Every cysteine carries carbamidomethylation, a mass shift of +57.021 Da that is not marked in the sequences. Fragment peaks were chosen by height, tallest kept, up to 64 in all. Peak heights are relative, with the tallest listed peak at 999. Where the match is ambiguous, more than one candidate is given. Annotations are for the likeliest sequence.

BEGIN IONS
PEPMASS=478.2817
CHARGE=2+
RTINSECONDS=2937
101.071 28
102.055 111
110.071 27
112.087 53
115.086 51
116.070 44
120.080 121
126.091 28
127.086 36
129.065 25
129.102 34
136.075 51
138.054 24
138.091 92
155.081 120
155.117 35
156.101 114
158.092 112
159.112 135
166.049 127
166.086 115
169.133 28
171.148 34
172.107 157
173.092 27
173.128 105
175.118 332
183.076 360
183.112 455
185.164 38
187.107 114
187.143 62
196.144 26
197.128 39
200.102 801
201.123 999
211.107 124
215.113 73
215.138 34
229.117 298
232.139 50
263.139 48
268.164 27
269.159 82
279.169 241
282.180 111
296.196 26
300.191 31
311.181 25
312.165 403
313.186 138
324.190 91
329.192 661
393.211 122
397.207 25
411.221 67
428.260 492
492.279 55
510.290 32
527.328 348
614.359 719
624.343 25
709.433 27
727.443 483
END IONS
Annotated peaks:
y1	175.118
y2	232.139
y3	329.192
y4	428.260
y5	527.328
y6	614.359
y7	727.443
b2	229.117
y1-NH3	158.092
y2-NH3	215.113
y3-H2O	311.181
y3-NH3	312.165
y7-H2O	709.433
b2-H2O	211.107
b3-H2O	324.190
b4-H2O	411.221
b5-H2O	510.290
a1	102.055
a2	201.123
int PG-CO	127.086
int PG	155.081
int SV-CO	159.112
int VP-CO	169.133
int SV	187.107
int VP	197.128
int VLS-H2O	282.180
int VVP	296.196
int VLS	300.191
immonium R-NH3	112.087
Rank 1: EVLSVVPGR - 99%
PTMs: none | Formula: C42H74N12O13 | Error: -1.0 ppm | Share of listed intensity explained: 62% | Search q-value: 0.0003 | Protein: Transaldolase (bma-tald-1, A0A0K0IZT0) | Residues: 86-94 | Observed mass: 954.549 Da | Stretches of unproven order: E1-V2

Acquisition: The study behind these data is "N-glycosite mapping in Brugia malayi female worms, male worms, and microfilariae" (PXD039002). The sample is from Brugia malayi. Experimental condition: material: microfilariae; time: microfilariae; treatment: PNGase F deglycosylation in 18O water; extract: total tryptic peptides (no enrichment). Proteins were proteolysed with trypsin. How were the spectra acquired? On Q Exactive, using HCD.